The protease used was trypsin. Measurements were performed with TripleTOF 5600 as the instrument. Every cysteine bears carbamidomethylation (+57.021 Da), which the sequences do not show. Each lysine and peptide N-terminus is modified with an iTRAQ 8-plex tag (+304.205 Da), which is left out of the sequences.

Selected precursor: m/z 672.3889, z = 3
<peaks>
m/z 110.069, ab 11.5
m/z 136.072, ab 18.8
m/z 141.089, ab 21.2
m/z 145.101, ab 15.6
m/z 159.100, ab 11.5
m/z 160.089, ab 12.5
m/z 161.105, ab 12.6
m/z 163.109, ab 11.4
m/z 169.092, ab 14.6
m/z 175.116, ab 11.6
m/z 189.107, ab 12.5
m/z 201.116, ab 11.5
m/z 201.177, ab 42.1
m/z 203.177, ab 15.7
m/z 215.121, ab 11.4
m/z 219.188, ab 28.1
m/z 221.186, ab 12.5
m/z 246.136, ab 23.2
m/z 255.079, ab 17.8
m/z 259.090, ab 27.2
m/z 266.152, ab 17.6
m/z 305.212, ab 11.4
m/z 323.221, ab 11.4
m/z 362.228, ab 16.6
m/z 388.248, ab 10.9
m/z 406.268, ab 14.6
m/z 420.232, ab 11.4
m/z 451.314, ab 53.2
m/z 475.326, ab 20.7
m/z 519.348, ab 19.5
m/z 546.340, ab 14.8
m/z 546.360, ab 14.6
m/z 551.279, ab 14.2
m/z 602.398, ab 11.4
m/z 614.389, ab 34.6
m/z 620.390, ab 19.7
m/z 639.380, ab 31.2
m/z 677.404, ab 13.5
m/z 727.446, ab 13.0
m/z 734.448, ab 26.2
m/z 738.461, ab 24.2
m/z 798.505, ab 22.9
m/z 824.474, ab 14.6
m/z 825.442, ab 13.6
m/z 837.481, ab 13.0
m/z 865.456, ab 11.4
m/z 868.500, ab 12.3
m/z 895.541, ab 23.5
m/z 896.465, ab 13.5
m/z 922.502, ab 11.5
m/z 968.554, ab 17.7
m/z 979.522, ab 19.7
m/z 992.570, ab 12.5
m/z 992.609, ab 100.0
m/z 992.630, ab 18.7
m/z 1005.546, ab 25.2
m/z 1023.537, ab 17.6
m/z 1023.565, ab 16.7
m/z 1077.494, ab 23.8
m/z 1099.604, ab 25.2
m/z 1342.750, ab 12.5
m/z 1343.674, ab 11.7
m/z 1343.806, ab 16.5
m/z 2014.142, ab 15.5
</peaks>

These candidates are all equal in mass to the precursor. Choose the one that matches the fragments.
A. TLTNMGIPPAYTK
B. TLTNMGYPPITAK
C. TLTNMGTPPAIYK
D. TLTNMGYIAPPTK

Result: C, TLTNMGTPPAIYK.

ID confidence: very high, 99%
Annotation:
* 992.609 = y6
* 451.314 = y1
* 614.389 = y2
* 734.448 = b4
* 1005.546 = b7-H2O
* 895.541 = y5
* 798.505 = y4
* 620.390 = b3
* 519.348 = b2
* 266.152 = int(PPA)
* 1023.537 = b7
* 406.268 = b1
* 922.502 = b6
* 305.212 = cleaved tag